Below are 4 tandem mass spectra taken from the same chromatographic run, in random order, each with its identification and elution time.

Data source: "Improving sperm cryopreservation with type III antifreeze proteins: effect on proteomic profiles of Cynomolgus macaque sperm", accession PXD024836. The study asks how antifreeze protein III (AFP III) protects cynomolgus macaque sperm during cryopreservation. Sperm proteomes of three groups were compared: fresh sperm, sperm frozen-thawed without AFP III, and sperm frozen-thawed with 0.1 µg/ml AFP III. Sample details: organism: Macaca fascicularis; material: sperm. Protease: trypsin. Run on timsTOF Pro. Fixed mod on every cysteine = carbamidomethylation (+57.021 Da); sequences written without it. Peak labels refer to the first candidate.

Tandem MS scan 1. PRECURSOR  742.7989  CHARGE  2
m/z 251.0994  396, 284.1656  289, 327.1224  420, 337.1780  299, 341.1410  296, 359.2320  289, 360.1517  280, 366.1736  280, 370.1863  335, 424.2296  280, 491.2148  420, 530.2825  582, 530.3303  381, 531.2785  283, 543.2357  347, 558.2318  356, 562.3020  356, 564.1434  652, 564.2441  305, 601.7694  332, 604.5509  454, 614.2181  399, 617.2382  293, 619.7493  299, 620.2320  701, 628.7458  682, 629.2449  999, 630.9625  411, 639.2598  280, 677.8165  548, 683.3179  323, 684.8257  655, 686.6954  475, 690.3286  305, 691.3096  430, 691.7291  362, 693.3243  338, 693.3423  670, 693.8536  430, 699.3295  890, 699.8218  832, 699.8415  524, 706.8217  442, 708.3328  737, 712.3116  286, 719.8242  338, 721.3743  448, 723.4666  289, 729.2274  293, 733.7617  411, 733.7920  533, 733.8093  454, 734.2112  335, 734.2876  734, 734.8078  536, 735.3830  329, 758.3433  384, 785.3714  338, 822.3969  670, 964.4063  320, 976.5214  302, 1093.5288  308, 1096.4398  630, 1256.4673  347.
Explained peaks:
530.2825 y4
693.3423 y5 +Y
491.2148 y7²⁺ +CQ
1096.4398 y8 +D
1256.4673 y9 +C
628.7458 y9²⁺
620.2320 b9²⁺
964.4063 y7-NH3
619.7493 y9-H2O²⁺
733.7920 precursor-H2O²⁺
734.2876 precursor-NH3²⁺
629.2449 y9²⁺+i
Peptide call: EVCDCQYHFAR
Confidence: 99%
Alternatives: none
Elution time: 39.6 minutes

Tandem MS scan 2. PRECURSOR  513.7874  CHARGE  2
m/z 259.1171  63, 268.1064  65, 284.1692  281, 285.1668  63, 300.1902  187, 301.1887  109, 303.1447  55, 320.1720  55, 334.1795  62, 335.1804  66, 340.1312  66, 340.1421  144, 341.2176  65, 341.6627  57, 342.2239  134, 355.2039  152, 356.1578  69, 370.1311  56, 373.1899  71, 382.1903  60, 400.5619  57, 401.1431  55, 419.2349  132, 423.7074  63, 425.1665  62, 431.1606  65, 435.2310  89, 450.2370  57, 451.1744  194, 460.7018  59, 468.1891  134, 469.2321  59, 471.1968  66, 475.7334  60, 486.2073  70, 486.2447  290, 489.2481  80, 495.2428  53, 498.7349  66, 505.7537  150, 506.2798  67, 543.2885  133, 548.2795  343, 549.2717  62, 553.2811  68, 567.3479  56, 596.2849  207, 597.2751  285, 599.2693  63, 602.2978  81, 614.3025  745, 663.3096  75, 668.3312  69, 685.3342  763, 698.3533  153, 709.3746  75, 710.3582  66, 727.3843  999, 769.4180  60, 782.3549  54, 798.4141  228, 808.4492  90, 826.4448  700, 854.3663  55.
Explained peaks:
284.1692 y2 +HK
355.2039 y3 +A
486.2447 y4 +M
614.3025 y5 +Q
727.3843 y6 +I
826.4448 y7 +V
300.1902 b3 +SLV
597.2751 y5-NH3
710.3582 y6-NH3
340.1421 internal-MAH
341.2176 internal-VIQ
373.1899 internal-IQM
Peptide call: SLVIQMAHK
Confidence: 99%
Alternatives: none
Elution time: 24.8 minutes

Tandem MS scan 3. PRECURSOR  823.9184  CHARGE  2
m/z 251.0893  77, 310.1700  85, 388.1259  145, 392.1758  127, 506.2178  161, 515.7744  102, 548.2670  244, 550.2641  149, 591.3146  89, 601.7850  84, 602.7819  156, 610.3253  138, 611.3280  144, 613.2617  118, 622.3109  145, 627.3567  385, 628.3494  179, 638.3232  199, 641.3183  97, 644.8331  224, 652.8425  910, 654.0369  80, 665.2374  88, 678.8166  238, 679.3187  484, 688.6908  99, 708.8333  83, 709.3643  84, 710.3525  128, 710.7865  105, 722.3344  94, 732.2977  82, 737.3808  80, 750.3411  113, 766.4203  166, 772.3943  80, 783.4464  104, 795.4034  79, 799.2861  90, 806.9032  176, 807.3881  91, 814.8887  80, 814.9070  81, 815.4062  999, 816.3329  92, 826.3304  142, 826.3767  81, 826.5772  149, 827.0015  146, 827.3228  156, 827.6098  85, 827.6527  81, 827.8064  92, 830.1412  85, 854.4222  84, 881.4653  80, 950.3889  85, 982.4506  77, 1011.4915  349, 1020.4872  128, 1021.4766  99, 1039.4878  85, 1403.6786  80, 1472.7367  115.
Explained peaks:
627.3567 y5
783.4464 y6 +R
652.8425 y10²⁺
710.3525 y11²⁺ +D
506.2178 b4
750.3411 b6 +LM
1020.4872 b8 +NR
1472.7367 b12
610.3253 y5-NH3
766.4203 y6-NH3
1011.4915 y8-NH3
550.2641 b9-H2O²⁺
814.9070 precursor-H2O²⁺
815.4062 precursor-NH3²⁺
392.1758 internal-IDY
Peptide call: NIDYLMNRPQNLR
Confidence: 99%
Alternatives: none
Elution time: 42.2 minutes

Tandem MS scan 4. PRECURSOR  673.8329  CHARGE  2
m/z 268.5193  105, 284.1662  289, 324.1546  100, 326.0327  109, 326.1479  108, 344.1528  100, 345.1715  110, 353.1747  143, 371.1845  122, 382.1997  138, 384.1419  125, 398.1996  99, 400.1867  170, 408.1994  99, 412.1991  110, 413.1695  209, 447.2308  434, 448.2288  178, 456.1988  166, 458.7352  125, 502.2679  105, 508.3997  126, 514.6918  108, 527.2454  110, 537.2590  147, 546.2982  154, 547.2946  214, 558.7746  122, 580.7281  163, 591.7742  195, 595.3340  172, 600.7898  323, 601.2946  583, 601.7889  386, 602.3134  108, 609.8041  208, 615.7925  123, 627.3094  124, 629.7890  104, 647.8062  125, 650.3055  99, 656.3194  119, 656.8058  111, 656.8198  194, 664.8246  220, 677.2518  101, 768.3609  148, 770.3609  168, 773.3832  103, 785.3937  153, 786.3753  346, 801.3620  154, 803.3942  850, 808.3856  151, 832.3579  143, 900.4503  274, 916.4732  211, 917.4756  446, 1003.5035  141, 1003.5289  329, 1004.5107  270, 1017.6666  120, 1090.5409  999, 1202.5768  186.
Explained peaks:
284.1662 y2 +HK
447.2308 y3 +Y
546.2982 y4 +V
803.3942 y6 +QE
916.4732 y7 +L
458.7352 y7²⁺
1003.5289 y8 +S
502.2679 y8²⁺
1090.5409 y9 +S
609.8041 y10²⁺ +Q
344.1528 b4
801.3620 b8
900.4503 b9 +V
600.7898 b11²⁺ +YH
785.3937 y6-H2O
786.3753 y6-NH3
537.2590 y9-NH3²⁺
601.2946 y10-NH3²⁺
326.1479 b4-H2O
413.1695 b5-H2O
527.2454 b6-NH3
591.7742 b11-H2O²⁺
664.8246 precursor-H2O²⁺
Peptide call: GAQSSLQEVYHK
Confidence: 99%
Alternatives: none
Elution time: 22.3 minutes